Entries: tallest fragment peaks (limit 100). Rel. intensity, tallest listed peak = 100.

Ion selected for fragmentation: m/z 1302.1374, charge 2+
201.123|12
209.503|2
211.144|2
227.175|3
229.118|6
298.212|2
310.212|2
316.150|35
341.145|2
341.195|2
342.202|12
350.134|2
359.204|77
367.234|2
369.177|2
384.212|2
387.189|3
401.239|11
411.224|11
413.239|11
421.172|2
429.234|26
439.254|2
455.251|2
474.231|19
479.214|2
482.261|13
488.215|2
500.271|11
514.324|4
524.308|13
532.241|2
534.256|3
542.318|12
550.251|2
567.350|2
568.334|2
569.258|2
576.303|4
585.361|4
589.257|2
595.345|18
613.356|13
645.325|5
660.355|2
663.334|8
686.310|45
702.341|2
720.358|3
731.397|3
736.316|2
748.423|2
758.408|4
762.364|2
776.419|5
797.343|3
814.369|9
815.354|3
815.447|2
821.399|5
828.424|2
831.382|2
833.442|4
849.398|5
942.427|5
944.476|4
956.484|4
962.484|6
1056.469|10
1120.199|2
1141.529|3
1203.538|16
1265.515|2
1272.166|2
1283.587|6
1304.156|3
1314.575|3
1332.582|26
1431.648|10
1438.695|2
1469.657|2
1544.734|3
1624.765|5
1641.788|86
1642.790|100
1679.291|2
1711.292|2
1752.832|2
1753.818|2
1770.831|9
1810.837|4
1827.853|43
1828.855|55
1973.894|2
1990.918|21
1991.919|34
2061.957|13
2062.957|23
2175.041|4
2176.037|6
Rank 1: SIDILAYGEPLVEFNQQPDDPSR, 0.99
Modifications: none
Calculated monoisotopic mass: 2602.2551 Da
Mass error: +2.0 ppm
Bonds covered: 19 of 22
Source protein: 2-Keto-3-deoxygluconate kinase (kdgK, Q0K1X2)
Organism: Cupriavidus necator
Assigned peaks: {"1642.790": "y(14) M+1", "1641.788": "y(14)", "359.204": "y(3)", "1828.855": "y(16) M+1", "686.310": "y(6)", "1827.853": "y(16)", "316.150": "b(3)", "1991.919": "y(17) M+1", "1332.582": "y(11)", "429.234": "b(4)", "2062.957": "y(18) M+1", "1990.918": "y(17)", "474.231": "y(4)", "595.345": "b(6)-H2O", "1203.538": "y(10)", "2061.957": "y(18)", "613.356": "b(6)", "524.308": "b(5)-H2O", "542.318": "b(5)", "342.202": "internal-IDI", "201.123": "b(2)", "413.239": "internal-DILA", "401.239": "a(4)", "411.224": "b(4)-H2O", "1056.469": "y(9)", "1431.648": "y(12)", "1770.831": "y(15)", "814.369": "y(7)", "2176.037": "y(19) M+1", "229.118": "internal-ID", "962.484": "b(9)", "942.427": "y(8)", "776.419": "b(7)", "1624.765": "y(14)-NH3", "821.399": "y(14) 2+", "514.324": "a(5)", "585.361": "a(6)", "944.476": "b(9)-H2O", "758.408": "b(7)-H2O", "833.442": "b(8)", "1810.837": "y(16)-NH3", "2175.041": "y(19)", "1544.734": "y(13)", "1314.575": "y(11)-H2O", "227.175": "internal-IL", "797.343": "y(7)-NH3", "439.254": "internal-EPLV", "350.134": "internal-YGE", "1753.818": "y(15)-NH3", "341.145": "internal-QPD", "1973.894": "y(17)-NH3", "298.212": "internal-ILA", "748.423": "a(7)", "341.195": "y(3)-H2O", "1752.832": "y(15)-H2O", "421.172": "internal-AYGE", "310.212": "internal-PLV", "211.144": "internal-PL", "589.257": "y(5)"}

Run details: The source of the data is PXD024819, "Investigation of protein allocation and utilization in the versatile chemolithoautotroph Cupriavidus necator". organism=Cupriavidus necator H16. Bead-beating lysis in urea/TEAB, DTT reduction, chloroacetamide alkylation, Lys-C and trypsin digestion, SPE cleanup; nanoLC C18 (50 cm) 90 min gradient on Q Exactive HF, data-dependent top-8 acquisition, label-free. Sample details: strain: H16 (DSM 428); genome: GCA_000009285.2; material: whole cells; setting: chemostat steady state; medium: minimal medium, ammonium limitation (fructose carbon source); dilution rate: 0.25 per hour. Peptides were generated by digestion with trypsin. Acquisition: HCD on Q Exactive HF.